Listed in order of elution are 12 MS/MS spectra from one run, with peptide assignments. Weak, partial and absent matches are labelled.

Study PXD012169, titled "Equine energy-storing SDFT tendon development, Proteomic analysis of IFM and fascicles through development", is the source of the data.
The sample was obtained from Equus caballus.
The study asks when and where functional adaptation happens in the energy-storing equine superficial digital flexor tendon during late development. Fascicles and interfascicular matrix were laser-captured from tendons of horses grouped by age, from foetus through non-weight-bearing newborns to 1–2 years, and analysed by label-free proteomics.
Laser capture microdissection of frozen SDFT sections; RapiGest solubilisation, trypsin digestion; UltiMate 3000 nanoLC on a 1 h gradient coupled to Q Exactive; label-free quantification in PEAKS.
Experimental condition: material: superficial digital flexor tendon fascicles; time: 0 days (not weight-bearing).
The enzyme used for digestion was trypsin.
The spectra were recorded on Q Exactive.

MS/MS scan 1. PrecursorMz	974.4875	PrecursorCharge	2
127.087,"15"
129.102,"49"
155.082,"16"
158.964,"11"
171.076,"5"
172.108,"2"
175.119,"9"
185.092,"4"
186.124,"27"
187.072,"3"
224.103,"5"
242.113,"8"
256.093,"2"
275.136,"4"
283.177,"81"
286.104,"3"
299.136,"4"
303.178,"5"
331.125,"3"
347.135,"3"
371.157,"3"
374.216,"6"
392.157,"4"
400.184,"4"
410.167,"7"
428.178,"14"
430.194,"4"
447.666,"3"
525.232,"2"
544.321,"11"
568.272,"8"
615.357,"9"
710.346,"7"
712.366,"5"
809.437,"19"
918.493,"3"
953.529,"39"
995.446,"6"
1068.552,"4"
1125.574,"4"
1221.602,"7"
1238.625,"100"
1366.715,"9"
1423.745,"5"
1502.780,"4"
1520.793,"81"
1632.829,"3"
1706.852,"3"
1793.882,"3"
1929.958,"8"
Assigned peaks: -
Best hit: unassigned

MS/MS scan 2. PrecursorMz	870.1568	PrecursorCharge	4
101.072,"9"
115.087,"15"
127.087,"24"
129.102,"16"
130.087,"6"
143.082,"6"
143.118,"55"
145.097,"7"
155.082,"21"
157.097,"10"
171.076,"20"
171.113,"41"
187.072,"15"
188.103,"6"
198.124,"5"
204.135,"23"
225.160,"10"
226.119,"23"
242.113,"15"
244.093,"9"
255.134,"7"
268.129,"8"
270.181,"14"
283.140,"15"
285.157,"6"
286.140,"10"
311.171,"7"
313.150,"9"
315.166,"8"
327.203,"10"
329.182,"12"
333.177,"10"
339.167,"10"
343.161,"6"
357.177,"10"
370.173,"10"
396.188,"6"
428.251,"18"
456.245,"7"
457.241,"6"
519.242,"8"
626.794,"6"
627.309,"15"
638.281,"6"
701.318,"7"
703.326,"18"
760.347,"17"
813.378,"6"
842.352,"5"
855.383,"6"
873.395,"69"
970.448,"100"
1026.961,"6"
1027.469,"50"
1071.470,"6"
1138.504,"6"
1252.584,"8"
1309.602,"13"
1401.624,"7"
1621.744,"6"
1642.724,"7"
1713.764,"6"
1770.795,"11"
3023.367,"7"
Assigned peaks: -
Best hit: none found

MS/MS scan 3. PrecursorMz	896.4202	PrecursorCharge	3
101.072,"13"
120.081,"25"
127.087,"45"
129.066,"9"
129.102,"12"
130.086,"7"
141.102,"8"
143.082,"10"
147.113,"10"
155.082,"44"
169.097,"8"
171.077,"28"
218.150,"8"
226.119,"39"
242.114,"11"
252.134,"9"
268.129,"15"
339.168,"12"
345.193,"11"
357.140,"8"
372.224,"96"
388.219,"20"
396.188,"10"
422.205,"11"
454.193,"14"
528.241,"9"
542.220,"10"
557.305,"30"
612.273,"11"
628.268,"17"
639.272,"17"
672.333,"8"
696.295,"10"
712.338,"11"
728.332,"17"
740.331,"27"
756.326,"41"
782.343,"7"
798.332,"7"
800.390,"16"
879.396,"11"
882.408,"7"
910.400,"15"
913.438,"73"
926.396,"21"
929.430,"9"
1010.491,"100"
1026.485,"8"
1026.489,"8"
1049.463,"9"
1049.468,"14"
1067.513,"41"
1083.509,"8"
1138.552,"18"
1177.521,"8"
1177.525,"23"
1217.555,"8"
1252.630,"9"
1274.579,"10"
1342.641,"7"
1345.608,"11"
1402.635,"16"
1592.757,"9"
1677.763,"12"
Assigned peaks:
mz,ion
147.11,y1 +K
218.15,y2 +A
372.22,y4 +PG
557.31,y6 +GQ
672.33,y7 +D
800.39,y9 +GA
913.44,y10 +P[+15.9949]
1010.49,y11 +P
1067.51,y12 +G
1138.55,y13 +A
1342.64,y15 +GF
129.07,b2 +GA
242.11,b3 +P[+15.9949]
756.33,b8
926.40,b10 +P[+15.9949]G
1177.52,b13 +PPG
1274.58,b14 +P
1345.61,b15 +A
1402.64,b16 +G
1677.76,b19 +FAG
129.10,y1-H2O
130.09,y1-NH3
879.40,b20-NH3^2
101.07,a2
728.33,a8
127.09,internal GP-CO
141.10,internal PA-CO
143.08,internal P[+15.9949]G-CO
155.08,internal GP
169.10,internal PA
171.08,internal P[+15.9949]G
226.12,internal QP
252.13,internal GPP
268.13,internal P[+15.9949]GP
339.17,internal AGPP[+15.9949]
357.14,internal AP[+15.9949]GD
422.21,internal P[+15.9949]GPPG
454.19,internal PP[+15.9949]GAD
542.22,internal P[+15.9949]GADGQ
628.27,internal P[+15.9949]GDRGE
120.08,immonium F
Best hit: GAP[+15.9949]GDRGEP[+15.9949]GPPGPAGFAGPP[+15.9949]GADGQPGAK
Chance of being right: 35%
Lower-ranked matches: GAP[+15.9949]GDRGEPGPP[+15.9949]GPAGFAGPP[+15.9949]GADGQPGAK, 30%

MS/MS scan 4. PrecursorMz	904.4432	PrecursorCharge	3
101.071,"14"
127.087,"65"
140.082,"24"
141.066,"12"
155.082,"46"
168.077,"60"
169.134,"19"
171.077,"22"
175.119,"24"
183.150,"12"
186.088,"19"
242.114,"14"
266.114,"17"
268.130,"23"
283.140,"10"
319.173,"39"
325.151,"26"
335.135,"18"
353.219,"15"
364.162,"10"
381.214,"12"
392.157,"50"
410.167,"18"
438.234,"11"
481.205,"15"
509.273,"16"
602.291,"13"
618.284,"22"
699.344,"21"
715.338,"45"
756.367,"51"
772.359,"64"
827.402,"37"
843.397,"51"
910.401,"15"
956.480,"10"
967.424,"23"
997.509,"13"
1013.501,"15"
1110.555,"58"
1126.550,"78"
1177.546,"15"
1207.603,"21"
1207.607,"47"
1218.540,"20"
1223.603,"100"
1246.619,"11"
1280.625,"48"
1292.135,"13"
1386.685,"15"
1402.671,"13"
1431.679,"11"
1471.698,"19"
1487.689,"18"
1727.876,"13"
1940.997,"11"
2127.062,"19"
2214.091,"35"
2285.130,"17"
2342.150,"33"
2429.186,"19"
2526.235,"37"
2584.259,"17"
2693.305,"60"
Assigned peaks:
mz,ion
175.12,y1 +R
319.17,y3 +SG
618.28,y6 +P[+15.9949]GE
715.34,y7 +P
772.36,y8 +G
843.40,y9 +A
956.48,y10 +L
1013.50,y11 +G
1126.55,y12 +P[+15.9949]
1223.60,y13 +P
1280.63,y14 +G
1727.88,y19
1941.00,y21 +RG
2127.06,y23 +GE
2214.09,y24 +S
2285.13,y25 +A
2342.15,y26 +G
2429.19,y27 +S
2526.24,y28 +P
1292.14,y29^2 +G
186.09,b2 +QG
283.14,b3 +P
168.08,b2-H2O
266.11,b3-NH3
410.17,b5-NH3
481.21,b6-NH3
910.40,b10-NH3
967.42,b11-NH3
1471.70,b17-NH3
101.07,a1
127.09,internal GP-CO
155.08,internal GP
171.08,internal P[+15.9949]G
242.11,internal GPS
268.13,internal GPP[+15.9949]
325.15,internal GPP[+15.9949]G
381.21,internal PP[+15.9949]GL
509.27,internal PP[+15.9949]GLAG
Best hit: QGPSGASGERGPPGPVGPP[+15.9949]GLAGPP[+15.9949]GESGR
Chance of being right: 50%
Lower-ranked matches: QGPSGASGERGPPGPVGPP[+15.9949]GLAGP[+15.9949]PGESGR, 15%

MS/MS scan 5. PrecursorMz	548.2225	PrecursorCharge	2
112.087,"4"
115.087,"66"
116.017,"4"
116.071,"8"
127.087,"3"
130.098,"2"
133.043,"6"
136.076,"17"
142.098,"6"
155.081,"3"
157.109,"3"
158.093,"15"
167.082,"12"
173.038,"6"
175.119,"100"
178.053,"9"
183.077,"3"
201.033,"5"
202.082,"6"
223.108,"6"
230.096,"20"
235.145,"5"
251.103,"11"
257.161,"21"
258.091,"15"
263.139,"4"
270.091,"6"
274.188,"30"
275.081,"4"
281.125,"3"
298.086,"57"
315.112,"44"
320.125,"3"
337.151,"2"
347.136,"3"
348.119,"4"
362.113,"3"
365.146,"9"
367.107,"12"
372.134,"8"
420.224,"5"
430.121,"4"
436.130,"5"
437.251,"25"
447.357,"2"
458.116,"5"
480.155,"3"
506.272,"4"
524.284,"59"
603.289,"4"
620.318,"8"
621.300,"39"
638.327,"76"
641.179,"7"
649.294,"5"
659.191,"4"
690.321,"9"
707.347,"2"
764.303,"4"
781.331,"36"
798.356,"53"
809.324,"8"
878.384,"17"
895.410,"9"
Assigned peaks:
mz,ion
175.12,y1 +R
274.19,y2 +V
437.25,y3 +Y
524.28,y4 +S
638.33,y5 +N
798.36,y6 +C[+57.0215]
895.41,y7 +P
201.03,b2 +C[+39.9949]G
298.09,b3 +P
458.12,b4 +C[+57.0215]
659.19,b6 +NS
157.11,y1-H2O
158.09,y1-NH3
257.16,y2-NH3
420.22,y3-NH3
506.27,y4-H2O
620.32,y5-H2O
621.30,y5-NH3
781.33,y6-NH3
878.38,y7-NH3
641.18,b6-H2O
116.02,a1
173.04,a2
270.09,a3
430.12,a4
127.09,internal GP-CO
155.08,internal GP
202.08,internal NS
223.11,internal SY-CO
230.10,internal PC[+57.0215]-CO
235.15,internal YV-CO
251.10,internal SY
258.09,internal PC[+57.0215]
263.14,internal YV
275.08,internal C[+57.0215]N
315.11,internal GPC[+57.0215]
347.14,internal NSY-H2O
362.11,internal C[+57.0215]NS
365.15,internal NSY
372.13,internal PC[+57.0215]N
112.09,immonium R-NH3
133.04,immonium C(cam)
136.08,immonium Y
Best hit: C[+39.9949]GPC[+57.0215]NSYVR
Chance of being right: 75%
Lower-ranked matches: nothing close

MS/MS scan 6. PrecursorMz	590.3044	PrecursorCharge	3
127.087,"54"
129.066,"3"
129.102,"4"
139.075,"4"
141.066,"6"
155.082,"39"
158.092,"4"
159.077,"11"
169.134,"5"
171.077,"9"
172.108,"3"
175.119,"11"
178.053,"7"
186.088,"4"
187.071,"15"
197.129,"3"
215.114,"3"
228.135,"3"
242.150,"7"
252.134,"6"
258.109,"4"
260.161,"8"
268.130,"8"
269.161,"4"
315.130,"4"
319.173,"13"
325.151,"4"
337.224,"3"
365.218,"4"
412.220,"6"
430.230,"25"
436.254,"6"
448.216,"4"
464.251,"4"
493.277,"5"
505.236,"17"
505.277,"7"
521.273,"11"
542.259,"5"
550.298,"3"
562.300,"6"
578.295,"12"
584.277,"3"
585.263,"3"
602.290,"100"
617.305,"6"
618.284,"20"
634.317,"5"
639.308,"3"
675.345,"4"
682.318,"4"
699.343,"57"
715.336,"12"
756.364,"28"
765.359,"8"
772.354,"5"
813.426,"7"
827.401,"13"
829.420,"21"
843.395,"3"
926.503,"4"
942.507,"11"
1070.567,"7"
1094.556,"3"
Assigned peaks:
mz,ion
175.12,y1 +R
319.17,y3 +SG
448.22,y4 +E
505.24,y5 +G
602.29,y6 +P
699.34,y7 +P
756.36,y8 +G
827.40,y9 +A
1094.56,y12 +PGL
155.08,b2 +GP
268.13,b3 +P[+15.9949]
325.15,b4 +G
521.27,b6 +PV
578.30,b7 +G
675.35,b8 +P
829.42,b10 +PG
942.51,b11 +L
1070.57,b13 +AG
158.09,y1-NH3
215.11,y2-NH3
584.28,y6-H2O
585.26,y6-NH3
682.32,y7-NH3
127.09,a2
493.28,a6
550.30,a7
129.07,internal AG
159.08,internal GE-CO
169.13,internal PV-CO
171.08,internal P[+15.9949]G
187.07,internal GE
197.13,internal PV
242.15,internal GLA
252.13,internal GPP
365.22,internal PPGL
436.25,internal PPGLA
464.25,internal PP[+15.9949]GPV
505.28,internal PVGPPG
Best hit: GPP[+15.9949]GPVGPPGLAGPPGESGR
Chance of being right: 70%
Lower-ranked matches: GP[+15.9949]PGPVGPPGLAGPPGESGR, 5%

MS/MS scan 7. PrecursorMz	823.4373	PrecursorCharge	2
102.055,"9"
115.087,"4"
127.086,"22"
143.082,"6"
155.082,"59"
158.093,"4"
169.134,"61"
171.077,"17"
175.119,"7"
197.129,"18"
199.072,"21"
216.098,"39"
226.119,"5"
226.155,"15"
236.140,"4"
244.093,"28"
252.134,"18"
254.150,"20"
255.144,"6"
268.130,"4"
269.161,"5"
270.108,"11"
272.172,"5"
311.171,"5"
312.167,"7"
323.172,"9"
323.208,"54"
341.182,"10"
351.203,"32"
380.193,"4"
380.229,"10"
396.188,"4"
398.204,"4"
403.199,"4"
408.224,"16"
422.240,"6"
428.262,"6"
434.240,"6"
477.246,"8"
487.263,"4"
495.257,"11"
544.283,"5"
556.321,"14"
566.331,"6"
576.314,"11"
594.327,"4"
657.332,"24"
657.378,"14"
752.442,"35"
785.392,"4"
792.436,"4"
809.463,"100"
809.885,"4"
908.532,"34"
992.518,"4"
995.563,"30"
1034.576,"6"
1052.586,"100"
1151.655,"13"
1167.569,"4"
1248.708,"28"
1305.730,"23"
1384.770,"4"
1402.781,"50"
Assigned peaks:
mz,ion
175.12,y1 +R
272.17,y2 +P
428.26,y4 +VG
556.32,y6 +GA
752.44,y8 +PV
809.46,y9 +G
908.53,y10 +V
995.56,y11 +S
1052.59,y12 +G
1151.66,y13 +V
1248.71,y14 +P
1305.73,y15 +G
1402.78,y16 +P
244.09,b2 +[+57.0215]-GE
158.09,y1-NH3
255.14,y2-NH3
312.17,y3-NH3
792.44,y9-NH3
1034.58,y12-H2O
1384.77,y16-H2O
216.10,a2
127.09,internal PG-CO
155.08,internal PG
169.13,internal PV-CO
197.13,internal PV
252.13,internal PGP
254.15,internal GPV
311.17,internal GPVG
341.18,internal PVGS
351.20,internal PGPV
408.22,internal PGPVG
495.26,internal PGPVGS
102.06,immonium E
Best hit: [+57.0215]-GEPGPVGSVGPVGAVGPR
Chance of being right: 75%
Lower-ranked matches: nothing close

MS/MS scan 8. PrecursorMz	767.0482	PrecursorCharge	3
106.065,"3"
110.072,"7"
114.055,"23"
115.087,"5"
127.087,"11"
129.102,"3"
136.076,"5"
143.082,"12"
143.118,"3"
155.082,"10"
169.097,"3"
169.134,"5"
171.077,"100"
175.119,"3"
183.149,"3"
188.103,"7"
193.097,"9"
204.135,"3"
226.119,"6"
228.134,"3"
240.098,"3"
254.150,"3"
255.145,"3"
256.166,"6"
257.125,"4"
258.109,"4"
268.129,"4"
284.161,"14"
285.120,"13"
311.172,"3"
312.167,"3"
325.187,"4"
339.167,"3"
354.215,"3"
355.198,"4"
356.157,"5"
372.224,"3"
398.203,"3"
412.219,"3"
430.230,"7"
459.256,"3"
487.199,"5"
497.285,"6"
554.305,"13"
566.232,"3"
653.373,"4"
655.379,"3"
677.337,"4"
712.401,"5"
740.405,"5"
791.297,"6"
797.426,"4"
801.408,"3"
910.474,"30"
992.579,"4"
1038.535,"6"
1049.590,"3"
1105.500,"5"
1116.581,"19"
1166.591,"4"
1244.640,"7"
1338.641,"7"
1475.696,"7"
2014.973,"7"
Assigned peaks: -
Best hit: unknown

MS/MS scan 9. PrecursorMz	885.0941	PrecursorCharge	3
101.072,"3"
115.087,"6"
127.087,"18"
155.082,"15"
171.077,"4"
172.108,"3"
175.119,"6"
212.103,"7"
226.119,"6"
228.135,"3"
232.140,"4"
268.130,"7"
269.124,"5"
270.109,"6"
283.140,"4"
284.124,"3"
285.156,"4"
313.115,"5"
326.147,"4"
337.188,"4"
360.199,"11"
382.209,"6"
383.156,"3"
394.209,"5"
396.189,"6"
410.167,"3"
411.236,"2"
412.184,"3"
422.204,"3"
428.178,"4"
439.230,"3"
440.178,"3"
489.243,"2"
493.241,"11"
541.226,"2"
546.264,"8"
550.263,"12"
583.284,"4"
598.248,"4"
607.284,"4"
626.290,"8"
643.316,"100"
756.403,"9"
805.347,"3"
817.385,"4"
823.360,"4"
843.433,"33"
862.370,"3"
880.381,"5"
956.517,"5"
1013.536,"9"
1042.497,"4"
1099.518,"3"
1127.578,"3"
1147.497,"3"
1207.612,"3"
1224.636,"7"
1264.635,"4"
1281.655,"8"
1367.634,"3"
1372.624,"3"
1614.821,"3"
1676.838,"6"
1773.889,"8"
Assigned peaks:
mz,ion
175.12,y1 +R
232.14,y2 +G
360.20,y3 +Q
489.24,y4 +E
546.26,y5 +G
643.32,y6 +P
756.40,y7 +I
843.43,y8 +S
956.52,y9 +L
1013.54,y10 +G
1127.58,y11 +N
1224.64,y12 +P
1281.66,y13 +G
1676.84,y17
1773.89,y18 +P
428.18,b5
541.23,b6 +P[+15.9949]
598.25,b7 +G
823.36,b9 +PQ
880.38,b10 +G
1147.50,b13 +PP[+15.9949]G
1372.62,b15 +PQ
626.29,y6-NH3
1207.61,y12-NH3
1264.64,y13-NH3
313.12,b4-H2O
410.17,b5-H2O
805.35,b9-H2O
862.37,b10-H2O
127.09,internal GP-CO
155.08,internal GP
171.08,internal P[+15.9949]G
212.10,internal PN
226.12,internal PQ
268.13,internal GPP[+15.9949]
269.12,internal GPN
283.14,internal GPQ
284.12,internal PGE
285.16,internal NGL
326.15,internal GPNG
382.21,internal PNGL
396.19,internal P[+15.9949]GPQ
412.18,internal PGEQ
493.24,internal PP[+15.9949]GPQ
550.26,internal PP[+15.9949]GPQG
101.07,immonium Q
Best hit: GDTGPP[+15.9949]GPQGPP[+15.9949]GPQGPNGLSIPGEQGR
Chance of being right: 75%
Lower-ranked matches: nothing close

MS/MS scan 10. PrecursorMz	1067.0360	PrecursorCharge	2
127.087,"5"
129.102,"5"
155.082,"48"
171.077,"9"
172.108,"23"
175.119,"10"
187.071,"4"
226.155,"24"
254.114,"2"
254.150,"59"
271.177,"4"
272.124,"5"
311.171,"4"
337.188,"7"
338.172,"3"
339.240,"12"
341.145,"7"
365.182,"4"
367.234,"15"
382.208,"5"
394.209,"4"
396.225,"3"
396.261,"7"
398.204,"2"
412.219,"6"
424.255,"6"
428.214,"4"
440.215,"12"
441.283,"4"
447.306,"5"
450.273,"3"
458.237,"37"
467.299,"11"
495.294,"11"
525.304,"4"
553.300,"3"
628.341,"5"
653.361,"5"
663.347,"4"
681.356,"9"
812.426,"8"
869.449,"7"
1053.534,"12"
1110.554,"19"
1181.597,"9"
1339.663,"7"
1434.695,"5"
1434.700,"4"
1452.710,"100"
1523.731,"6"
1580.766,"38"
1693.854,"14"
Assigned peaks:
mz,ion
175.12,y1 +R
458.24,y4 +PGE
628.34,y6 +GL
812.43,y8 +PS
869.45,y9 +G
1053.53,y11 +PS
1110.55,y12 +G
1181.60,y13 +A
1339.66,y15 +GT
1452.71,y16 +P[+15.9949]
1580.77,y18 +GA
1693.85,y19 +L
187.07,b2 +GE
341.15,b4 +PG
440.22,b5 +V
553.30,b6 +L
681.36,b8 +GA
1434.70,y16-H2O
663.35,b8-H2O
412.22,a5
525.30,a6
653.36,a8
127.09,internal PG-CO
155.08,internal PG
171.08,internal P[+15.9949]G
254.11,internal P[+15.9949]GT-H2O
254.15,internal PGV
272.12,internal P[+15.9949]GT
367.23,internal PGVL
424.26,internal PGVLG
495.29,internal PGVLGA
Best hit: GEPGVLGAP[+15.9949]GTAGPSGPSGLPGER
Chance of being right: 90%
Lower-ranked matches: nothing close

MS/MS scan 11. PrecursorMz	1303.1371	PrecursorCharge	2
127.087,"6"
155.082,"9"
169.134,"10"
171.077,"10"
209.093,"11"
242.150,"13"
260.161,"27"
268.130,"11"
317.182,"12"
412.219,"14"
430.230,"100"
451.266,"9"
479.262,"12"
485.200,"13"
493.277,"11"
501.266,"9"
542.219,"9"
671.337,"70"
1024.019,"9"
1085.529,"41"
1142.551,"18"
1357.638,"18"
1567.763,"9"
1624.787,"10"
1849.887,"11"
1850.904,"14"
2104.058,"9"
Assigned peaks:
mz,ion
260.16,y2 +P[+15.9949]K
317.18,y3 +G
430.23,y4 +P[+15.9949]
501.27,y5 +A
671.34,y7 +P[+15.9949]G
1085.53,y11
1142.55,y12 +G
1357.64,y15 +GSA
1567.76,y17 +PI
1624.79,y18 +G
242.15,y2-H2O
412.22,y4-H2O
485.20,b6-H2O
542.22,b7-H2O
127.09,internal GP-CO
155.08,internal GP
171.08,internal P[+15.9949]G
268.13,internal GPP[+15.9949]
479.26,internal PVGPAG
493.28,internal PAGPIG
Best hit: GSDGSVGPVGPAGPIGSAGPP[+15.9949]GFP[+15.9949]GAP[+15.9949]GP[+15.9949]K
Chance of being right: 35%
Lower-ranked matches: nothing close

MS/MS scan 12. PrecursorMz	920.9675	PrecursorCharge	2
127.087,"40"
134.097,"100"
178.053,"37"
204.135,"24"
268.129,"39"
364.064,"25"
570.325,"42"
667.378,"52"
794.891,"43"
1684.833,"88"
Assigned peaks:
mz,ion
204.14,y2 +GK
570.33,y6
667.38,y7 +P
1684.83,y19
268.13,internal GPP[+15.9949]
Best hit: VGPP[+15.9949]GPSGNAGPP[+15.9949]GPP[+15.9949]GPVGK
Chance of being right: 25%
Lower-ranked matches: nothing close